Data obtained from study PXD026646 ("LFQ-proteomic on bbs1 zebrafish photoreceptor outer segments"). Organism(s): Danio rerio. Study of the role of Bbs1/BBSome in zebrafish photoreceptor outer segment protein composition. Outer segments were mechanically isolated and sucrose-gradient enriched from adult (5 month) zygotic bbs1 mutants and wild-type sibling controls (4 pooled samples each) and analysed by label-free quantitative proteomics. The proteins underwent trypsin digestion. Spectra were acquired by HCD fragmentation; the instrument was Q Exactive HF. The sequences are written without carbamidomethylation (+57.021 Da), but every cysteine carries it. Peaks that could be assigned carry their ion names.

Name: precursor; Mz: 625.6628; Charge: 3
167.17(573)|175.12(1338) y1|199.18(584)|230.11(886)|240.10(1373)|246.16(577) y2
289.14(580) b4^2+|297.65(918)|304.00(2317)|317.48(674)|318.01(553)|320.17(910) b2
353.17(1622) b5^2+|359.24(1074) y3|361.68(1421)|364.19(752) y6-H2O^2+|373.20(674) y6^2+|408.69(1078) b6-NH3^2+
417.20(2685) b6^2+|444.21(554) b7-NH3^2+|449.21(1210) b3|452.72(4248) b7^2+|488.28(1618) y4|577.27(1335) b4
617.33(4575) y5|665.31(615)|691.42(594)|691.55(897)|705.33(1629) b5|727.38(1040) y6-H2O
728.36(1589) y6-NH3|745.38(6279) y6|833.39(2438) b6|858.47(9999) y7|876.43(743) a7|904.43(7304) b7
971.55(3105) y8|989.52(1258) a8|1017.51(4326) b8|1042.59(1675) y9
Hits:
  RYEQQQAIIQEELAR - high
Monoisotopic mass: 1873.9646 Da
Error: +1.0 ppm
Intensity explained: 85%
Bonds covered: 13 of 14
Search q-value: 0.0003
Precursor neutral mass: 1873.967 Da